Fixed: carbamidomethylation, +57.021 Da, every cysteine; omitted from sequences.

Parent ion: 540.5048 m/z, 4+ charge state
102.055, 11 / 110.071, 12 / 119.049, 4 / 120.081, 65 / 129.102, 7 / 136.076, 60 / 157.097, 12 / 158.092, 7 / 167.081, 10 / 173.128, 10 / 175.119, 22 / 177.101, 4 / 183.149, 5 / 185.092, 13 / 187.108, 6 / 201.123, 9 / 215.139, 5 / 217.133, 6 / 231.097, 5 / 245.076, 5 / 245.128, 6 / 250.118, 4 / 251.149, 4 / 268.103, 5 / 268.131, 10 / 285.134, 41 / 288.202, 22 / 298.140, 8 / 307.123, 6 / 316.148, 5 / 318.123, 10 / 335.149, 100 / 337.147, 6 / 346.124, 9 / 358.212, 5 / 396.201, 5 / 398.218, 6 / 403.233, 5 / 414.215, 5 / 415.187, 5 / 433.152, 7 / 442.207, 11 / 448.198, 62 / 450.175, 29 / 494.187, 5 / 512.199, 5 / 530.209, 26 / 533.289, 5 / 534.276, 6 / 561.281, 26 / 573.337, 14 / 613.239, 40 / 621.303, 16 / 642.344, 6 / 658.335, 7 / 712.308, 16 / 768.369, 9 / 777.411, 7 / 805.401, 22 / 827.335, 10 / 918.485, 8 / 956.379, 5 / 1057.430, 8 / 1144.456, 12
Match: FHYLPFLPSTEDVYDCR
Confidence: 99%
Next best: none close
Modifications: only the fixed ones
Molecular formula: C100H139N23O29S
Monoisotopic mass: 2157.9830 Da
Intensity explained: 77%
Bond coverage: 15 of 16
Protein: HLA class II histocompatibility antigen, DR alpha chain (HLA-DRA, P01903)
Species: Homo sapiens
Stretches of unproven order: F1-H2
Annotated peaks:
335.149 y2
120.081 imm F
448.198 b3
136.076 imm Y
285.134 b2
613.239 y4
450.175 y3
561.281 b4
530.209 PSTED internal
805.401 b6
175.119 y1
712.308 y5
185.092 PS internal
1144.456 y9
157.097 PS-CO internal
110.071 imm H
102.055 imm E
827.335 y6
167.081 PS-H2O internal
318.123 y2-NH3
346.124 TED internal
1057.430 y8
918.485 b7
433.152 y3-NH3
658.335 b5
777.411 a6
158.092 y1-NH3
245.128 PF internal
307.123 y4^2+
217.133 PF-CO internal
956.379 y7
533.289 a4
358.212 LPF internal
231.097 TE internal
245.076 ED internal
414.215 HYL internal

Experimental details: The biological source of the sample is Homo sapiens. Proteins were cut into peptides with trypsin. Fragment ions were generated by HCD.